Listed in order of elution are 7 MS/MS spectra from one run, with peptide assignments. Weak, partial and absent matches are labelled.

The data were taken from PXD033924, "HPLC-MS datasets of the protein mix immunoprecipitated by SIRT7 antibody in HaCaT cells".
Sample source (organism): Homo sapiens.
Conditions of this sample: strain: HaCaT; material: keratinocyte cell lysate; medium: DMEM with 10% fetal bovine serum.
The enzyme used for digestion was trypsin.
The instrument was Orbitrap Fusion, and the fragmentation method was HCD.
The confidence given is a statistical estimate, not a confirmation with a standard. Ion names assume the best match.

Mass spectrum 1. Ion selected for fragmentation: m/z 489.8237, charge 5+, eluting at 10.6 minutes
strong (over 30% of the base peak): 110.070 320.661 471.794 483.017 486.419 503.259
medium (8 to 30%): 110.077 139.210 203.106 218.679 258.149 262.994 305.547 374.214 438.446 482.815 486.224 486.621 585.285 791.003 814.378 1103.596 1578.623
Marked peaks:
110.070,imm H
320.661,y5 2+
374.214,y3
486.224,p-H2O 5+
486.419,p-NH3 5+
486.621,p-NH3 5+ 13C
503.259,y4
585.285,y11 2+
814.378,y7
Rank 1: QSGTHHTESSSHGQAVSSHEQAR, probability 60%
Measured neutral mass: 2444.082 Da

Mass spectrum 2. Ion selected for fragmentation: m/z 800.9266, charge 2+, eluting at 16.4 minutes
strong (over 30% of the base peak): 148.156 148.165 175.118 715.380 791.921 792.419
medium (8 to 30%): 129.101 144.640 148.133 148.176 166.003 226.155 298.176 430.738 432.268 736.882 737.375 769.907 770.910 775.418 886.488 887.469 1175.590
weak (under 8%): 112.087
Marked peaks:
112.087,imm R-NH3
175.118,y1
226.155,b2
298.176,internal-PTV
432.268,y3
715.380,y6
736.882,y13 2+
791.921,p-H2O 2+
792.419,p-NH3 2+
886.488,b8
1175.590,y10
Rank 1: KPTVSIMEPGETRR, probability 90%
Backbone bonds with an ion: 6 of 13 | From protein: Tripartite motif-containing protein 29 (TRIM29, Q14134) | Organism: Homo sapiens | Measured neutral mass: 1599.839 Da

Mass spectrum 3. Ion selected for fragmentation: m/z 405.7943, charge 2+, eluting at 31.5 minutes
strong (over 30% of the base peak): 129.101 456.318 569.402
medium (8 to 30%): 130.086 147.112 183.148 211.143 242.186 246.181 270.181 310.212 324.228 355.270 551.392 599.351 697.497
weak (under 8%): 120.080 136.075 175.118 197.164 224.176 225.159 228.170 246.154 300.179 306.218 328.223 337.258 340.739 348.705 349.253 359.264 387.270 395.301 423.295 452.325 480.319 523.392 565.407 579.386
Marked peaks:
129.101,y1-H2O
130.086,y1-NH3
147.112,y1
183.148,internal-IP-CO
211.143,internal-IP
224.176,b2-H2O
225.159,b2-NH3
228.170,y2-H2O
242.186,b2
246.181,y2
310.212,internal-PLV
324.228,b6-NH3 2+
337.258,b3-H2O
340.739,y6-NH3 2+
349.253,y6 2+
355.270,b3
359.264,y3
423.295,internal-IPLV
452.325,b4
456.318,y4
565.407,b5
569.402,y5
697.497,y6
Rank 1: LKIPLVK, probability 99%
Backbone bonds with an ion: 6 of 6 | From protein: Proliferation marker protein Ki-67 (MKI67, P46013) | Organism: Homo sapiens | Measured neutral mass: 809.574 Da

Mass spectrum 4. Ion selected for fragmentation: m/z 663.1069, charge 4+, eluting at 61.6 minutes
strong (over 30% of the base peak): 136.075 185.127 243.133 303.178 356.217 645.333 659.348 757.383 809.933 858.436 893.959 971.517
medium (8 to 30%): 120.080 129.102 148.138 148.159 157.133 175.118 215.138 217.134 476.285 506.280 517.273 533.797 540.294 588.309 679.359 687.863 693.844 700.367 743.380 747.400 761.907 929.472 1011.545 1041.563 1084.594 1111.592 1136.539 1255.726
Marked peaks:
120.080,imm F
129.102,y1-H2O
136.075,imm Y
356.217,internal-LEI
476.285,b4
540.294,y14 3+
679.359,y12-NH3 2+
687.863,y12 2+
693.844,b13-NH3 2+
747.400,b7
757.383,b15-H2O 2+
809.933,y14 2+
893.959,y16-NH3 2+
1111.592,b11-NH3
Rank 1: KALYPSSVGQPFQGAYLEINKNPK, probability 60%
Measured neutral mass: 2648.398 Da

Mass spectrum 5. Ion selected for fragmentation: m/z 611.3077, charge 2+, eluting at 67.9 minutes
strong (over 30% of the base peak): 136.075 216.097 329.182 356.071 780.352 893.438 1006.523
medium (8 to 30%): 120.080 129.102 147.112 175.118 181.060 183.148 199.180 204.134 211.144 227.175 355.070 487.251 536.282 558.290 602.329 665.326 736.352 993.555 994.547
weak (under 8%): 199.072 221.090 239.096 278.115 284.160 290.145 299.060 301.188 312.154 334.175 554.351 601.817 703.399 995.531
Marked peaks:
120.080,imm F
175.118,y1
199.072,b2-NH3
199.180,internal-LI-CO
216.097,b2
227.175,internal-LI
290.145,y2
301.188,a3
312.154,b3-NH3
329.182,b3
536.282,y4
665.326,y5
780.352,y6
893.438,y7
1006.523,y8
Rank 1: SQLIDEFVDR, probability 99%
Backbone bonds with an ion: 7 of 9 | From protein: Cohesin subunit SA-1 (STAG1, Q8WVM7) | Organism: Homo sapiens | Measured neutral mass: 1220.601 Da

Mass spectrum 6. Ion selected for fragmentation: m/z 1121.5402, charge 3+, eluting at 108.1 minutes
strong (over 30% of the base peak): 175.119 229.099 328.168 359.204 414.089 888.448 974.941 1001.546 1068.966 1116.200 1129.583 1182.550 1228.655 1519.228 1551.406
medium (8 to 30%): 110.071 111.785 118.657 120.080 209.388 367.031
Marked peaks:
120.080,imm F
175.119,y1
229.099,b2
328.168,b3
359.204,y3
888.448,y8
974.941,b17 2+
1129.583,y10
1228.655,y11
Rank 1: MPVGDFFEERDTPEGLQWVQLSAEEIPSR, probability 90%
Backbone bonds with an ion: 8 of 28 | From protein: Bromodomain adjacent to zinc finger domain protein 2A (BAZ2A, Q9UIF9) | Organism: Homo sapiens | Measured neutral mass: 3361.599 Da

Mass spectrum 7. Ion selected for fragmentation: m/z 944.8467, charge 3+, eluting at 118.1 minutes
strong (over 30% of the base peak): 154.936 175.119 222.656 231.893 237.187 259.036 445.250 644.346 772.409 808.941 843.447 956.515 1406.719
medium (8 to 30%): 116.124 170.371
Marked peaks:
175.119,y1
445.250,y4
644.346,y6
772.409,y7
843.447,y8
956.515,y9
Rank 1: YRAGTLTVEELGATLTSLLAQAQAQAR, probability 60%
Measured neutral mass: 2831.518 Da